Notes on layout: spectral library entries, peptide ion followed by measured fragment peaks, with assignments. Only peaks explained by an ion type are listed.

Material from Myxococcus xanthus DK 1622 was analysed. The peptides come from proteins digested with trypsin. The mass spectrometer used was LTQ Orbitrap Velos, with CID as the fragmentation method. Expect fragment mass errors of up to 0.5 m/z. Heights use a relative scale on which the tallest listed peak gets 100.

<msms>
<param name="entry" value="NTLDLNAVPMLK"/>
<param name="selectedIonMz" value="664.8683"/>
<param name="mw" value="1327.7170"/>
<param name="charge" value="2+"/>
<mzs>311.19 329.32 426.28 444.24 470.31 488.29 489.18 539.27 557.41 587.36 641.40 724.39 725.33 742.47 772.53 823.53 841.44 842.48 885.65 1000.62 1113.85</mzs>
<intensities>2 2 2 3 2 100 2 4 8 12 2 2 7 4 9 18 31 3 8 19 12</intensities>
<annotation>"b3-H2O" "b3" "b4-H2O" "b4" "y4-H2O" "y4" "y4 isotope" "b5-H2O" "b5" "y5" "y6-NH3" "b7-H2O" "b7-NH3" "b7" "y7" "b8-H2O" "b8" "b8 isotope" "y8" "y9" "y10"</annotation>
</msms>
Est. probability: 0.99

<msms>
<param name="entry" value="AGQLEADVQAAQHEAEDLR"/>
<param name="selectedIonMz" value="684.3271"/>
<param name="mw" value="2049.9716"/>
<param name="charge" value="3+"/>
<mzs>257.06 288.14 370.15 385.20 456.44 482.31 499.25 553.29 570.30 586.29 591.71 634.70 777.11 841.51 882.48 898.26 912.25 983.64</mzs>
<intensities>9 18 7 8 9 9 14 12 22 22 9 9 81 100 18 74 10 7</intensities>
<annotation>"b3" "y2" "b4" "y3-H2O" "y12+++ or b9++" "b5-NH3" "b5" "b6-NH3" "b6 or y10++" "y5-NH3" "b12++" "y11++" "y14++" "y15++" "b17++" "y16++" "b9" "b10"</annotation>
</msms>
Est. probability: 0.99